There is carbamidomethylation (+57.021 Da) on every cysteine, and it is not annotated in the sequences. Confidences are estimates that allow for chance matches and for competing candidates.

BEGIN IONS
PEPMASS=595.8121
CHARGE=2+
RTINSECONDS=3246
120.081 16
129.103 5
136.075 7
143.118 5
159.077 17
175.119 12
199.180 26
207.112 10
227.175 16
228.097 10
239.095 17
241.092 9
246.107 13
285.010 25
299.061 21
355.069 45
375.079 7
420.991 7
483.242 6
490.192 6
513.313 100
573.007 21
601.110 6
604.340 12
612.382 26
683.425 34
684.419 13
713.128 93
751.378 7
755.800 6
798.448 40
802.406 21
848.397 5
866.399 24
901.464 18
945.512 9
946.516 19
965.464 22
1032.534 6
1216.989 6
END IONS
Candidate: TGSFDAVPAVAR
ID confidence: very high
Not ruled out: nothing close
Chemical formula: C52H83N15O17 | Explained intensity: 38% | Bonds covered: 7 of 11 | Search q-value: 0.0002 | From protein: Aconitate hydratase, mitochondrial (mAcon2, Q8T4D6) | Species: Drosophila melanogaster | Precursor neutral mass: 1189.610 Da | Residues whose order the peaks leave open: T1-G2, P8-A11
Explained peaks: {"120.081": "imm. F", "159.077": "b2", "175.119": "y1", "228.097": "b3-18", "246.107": "b3", "490.192": "b5-18", "513.313": "y5", "612.382": "y6", "683.425": "y7", "798.448": "y8", "945.512": "y9", "1032.534": "y10"}
Likely also present: LLVDM(+15.99)STQLR (2+, m/z 596.32): b2 227.175, y5 604.340, y6 751.378, y7 866.399, y8 965.464

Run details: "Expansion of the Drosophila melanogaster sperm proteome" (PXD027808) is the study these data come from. Sample origin: Drosophila melanogaster. Sample conditions: strain: w1118; material: sperm from seminal vesicles; time: 7 days old; medium: cornmeal medium. Protease used: trypsin. Which instrument? Q Exactive.